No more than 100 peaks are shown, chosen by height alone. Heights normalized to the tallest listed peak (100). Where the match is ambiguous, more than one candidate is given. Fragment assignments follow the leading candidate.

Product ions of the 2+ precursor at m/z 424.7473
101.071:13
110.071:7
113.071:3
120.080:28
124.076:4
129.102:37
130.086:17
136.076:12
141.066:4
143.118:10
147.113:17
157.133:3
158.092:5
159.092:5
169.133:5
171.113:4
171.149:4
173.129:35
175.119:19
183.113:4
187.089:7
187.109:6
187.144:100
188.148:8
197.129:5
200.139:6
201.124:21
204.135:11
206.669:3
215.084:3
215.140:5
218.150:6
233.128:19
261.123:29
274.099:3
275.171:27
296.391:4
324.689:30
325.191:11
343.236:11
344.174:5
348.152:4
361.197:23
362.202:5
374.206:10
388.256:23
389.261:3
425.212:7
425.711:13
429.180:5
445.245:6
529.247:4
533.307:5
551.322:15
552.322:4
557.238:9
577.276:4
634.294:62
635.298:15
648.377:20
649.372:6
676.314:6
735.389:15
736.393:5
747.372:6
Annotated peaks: 129.102: y1-H2O; 130.086: y1-NH3; 136.076: Imm-Y; 147.113: y1; 173.129: a2; 183.113: b2-H2O; 187.109: y2-NH3; 201.124: b2; 204.135: y2; 275.171: y3; 324.689: y6++; 325.191: y6++ isotope; 374.206: PYI internal; 388.256: y4; 389.261: y4 isotope; 445.245: PYIA internal; 551.322: y5; 552.322: y5 isotope; 648.377: y6
Peptide: ISPYIAGK
How sure: 0.99
Modifications: none
Calculated monoisotopic mass: 847.4804 Da
Cleavages seen: 6 of 7
Order not fixed by the main ion series: I1-S2

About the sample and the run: The analysed material came from Cupriavidus metallidurans CH34. Ultrasonication, ultracentrifugation into soluble and membrane fractions, SP3 digestion with trypsin/Lys-C, C18 cleanup; 180 min nanoLC gradient, Orbitrap Exploris 480 with FAIMS, label-free. Recorded for this sample: medium: Tris-buffered mineral salt medium with sodium gluconate. The enzyme used for digestion was trypsin. The mass spectrometer used was Orbitrap Exploris 480, with HCD as the fragmentation method.